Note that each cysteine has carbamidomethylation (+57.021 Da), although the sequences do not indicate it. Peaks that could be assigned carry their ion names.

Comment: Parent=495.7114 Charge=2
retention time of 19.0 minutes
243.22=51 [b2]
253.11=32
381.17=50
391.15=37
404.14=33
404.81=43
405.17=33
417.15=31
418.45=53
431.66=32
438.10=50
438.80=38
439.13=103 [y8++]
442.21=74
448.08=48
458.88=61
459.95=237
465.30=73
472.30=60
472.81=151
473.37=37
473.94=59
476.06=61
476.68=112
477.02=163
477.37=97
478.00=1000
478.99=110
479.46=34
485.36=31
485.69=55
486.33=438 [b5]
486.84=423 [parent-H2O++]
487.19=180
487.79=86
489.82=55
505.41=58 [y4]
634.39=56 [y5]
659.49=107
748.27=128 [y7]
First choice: [+42.0106]-AEGGEDSQR [0.95]
Calculated mass: 989.4050 Da
Cleavages seen: 4 of 8
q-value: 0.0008
Organism: Arabidopsis thaliana
Neutral mass: 989.408 Da
Residues the ladder does not order: D6-R9

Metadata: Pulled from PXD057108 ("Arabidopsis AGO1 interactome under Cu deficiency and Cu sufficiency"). Derived from Arabidopsis thaliana. Sample conditions: strain: Col-0; material: seedlings; time: 12 days growth; extract: Strep-Tactin affinity purification of TST-AGO1 complexes. Digested with trypsin. The measurements used Orbitrap Fusion as the mass spectrometer and CID for fragmentation. Fragments were measured at unit resolution, so match them within 0.5 m/z.